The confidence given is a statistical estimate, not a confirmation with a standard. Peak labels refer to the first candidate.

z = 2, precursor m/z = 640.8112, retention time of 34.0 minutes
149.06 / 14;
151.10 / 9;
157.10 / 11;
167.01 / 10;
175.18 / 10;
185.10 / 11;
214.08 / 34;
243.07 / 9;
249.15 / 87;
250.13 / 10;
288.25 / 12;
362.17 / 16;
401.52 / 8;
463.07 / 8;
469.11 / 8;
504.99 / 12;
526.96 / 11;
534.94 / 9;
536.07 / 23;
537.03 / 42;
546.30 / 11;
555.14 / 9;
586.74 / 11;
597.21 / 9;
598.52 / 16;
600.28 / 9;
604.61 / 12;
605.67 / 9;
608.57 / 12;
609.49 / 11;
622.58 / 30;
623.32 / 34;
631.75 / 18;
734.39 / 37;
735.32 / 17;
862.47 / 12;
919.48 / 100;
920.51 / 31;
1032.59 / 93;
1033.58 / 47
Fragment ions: 175.18 y1 +R | 288.25 y2 +I | 546.30 y4 +EE | 734.39 y6 +ST | 862.47 y7 +Q | 919.48 y8 +G | 1032.59 y9 +L | 249.15 b2 +TM[Oxidation] | 362.17 b3 +L | 157.10 y1-18 | 631.75 prec-18^2+ | 920.51 y8 isotope | 1033.58 y9 isotope
Leading candidate: TM[Oxidation]LGQSTEEIR [secure]
Modifications: oxidation on M2 | Elemental formula: C51H89N15O21S | Cleavages seen: 7 of 10 | Neutral mass: 1279.608 Da | Order not fixed by the main ion series: T1-M2, S6-T7

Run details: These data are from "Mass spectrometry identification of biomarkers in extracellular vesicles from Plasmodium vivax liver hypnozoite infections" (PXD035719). Recorded for this sample: material: plasma extracellular vesicles. Digestion was done with trypsin. The fragmentation method was HCD, and the measurements were made on Orbitrap Fusion Lumos. The fragment scans are low resolution (about ±0.5 m/z).